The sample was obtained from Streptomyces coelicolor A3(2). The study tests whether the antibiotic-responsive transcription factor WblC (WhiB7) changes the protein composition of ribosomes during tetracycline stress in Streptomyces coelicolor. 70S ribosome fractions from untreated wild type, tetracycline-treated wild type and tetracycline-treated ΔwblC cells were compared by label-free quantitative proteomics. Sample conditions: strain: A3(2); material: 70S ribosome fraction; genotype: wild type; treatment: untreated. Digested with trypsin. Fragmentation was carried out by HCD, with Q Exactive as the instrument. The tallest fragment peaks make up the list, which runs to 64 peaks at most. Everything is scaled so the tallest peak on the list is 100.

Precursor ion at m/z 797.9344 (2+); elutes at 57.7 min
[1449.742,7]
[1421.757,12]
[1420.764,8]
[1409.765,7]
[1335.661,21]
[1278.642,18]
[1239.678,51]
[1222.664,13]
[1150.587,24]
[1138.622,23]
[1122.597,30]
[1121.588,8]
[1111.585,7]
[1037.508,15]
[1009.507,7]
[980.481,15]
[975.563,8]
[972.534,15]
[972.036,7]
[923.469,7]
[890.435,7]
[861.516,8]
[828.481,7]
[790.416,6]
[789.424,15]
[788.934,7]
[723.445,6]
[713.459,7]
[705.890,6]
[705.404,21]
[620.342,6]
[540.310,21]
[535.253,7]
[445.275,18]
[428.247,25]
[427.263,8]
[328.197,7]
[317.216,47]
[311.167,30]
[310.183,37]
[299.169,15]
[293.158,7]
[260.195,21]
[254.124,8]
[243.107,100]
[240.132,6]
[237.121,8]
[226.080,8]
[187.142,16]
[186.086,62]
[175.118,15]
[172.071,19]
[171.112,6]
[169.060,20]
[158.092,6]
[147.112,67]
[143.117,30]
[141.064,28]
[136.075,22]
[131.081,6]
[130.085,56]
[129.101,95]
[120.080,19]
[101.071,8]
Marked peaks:
- b3, 243.11
- y1-H2O, 129.10
- y1, 147.11
- b2, 186.09
- y1-NH3, 130.09
- y10, 1239.68
- y3, 317.22
- int GI-CO, 143.12
- a10, 1122.60
- y4-NH3, 428.25
- b10, 1150.59
- y9, 1138.62
- Imm-Y, 136.08
- y12++, 705.40
- y2, 260.20
- b12, 1335.66
- b2-NH3, 169.06
- Imm-F, 120.08
- int NG, 172.07
- y4, 445.28
- b11, 1278.64
- int IQG, 299.17
- b9, 1037.51
- prec-NH3++, 789.42
- y10-NH3, 1222.66
- y4-H2O, 427.26
- y9-NH3, 1121.59
- y7, 861.52
- y8, 975.56
- b3-NH3, 226.08
- Imm-Q, 101.07
- y12, 1409.77
- prec-H2O++, 788.93
- b8, 890.44
- a9, 1009.51
- a2, 158.09
- int GI, 171.11
- y10++, 620.34
First choice: ANGITYNRFIQGLK 0.99
Modified residues: none
Precursor neutral mass: 1593.854 Da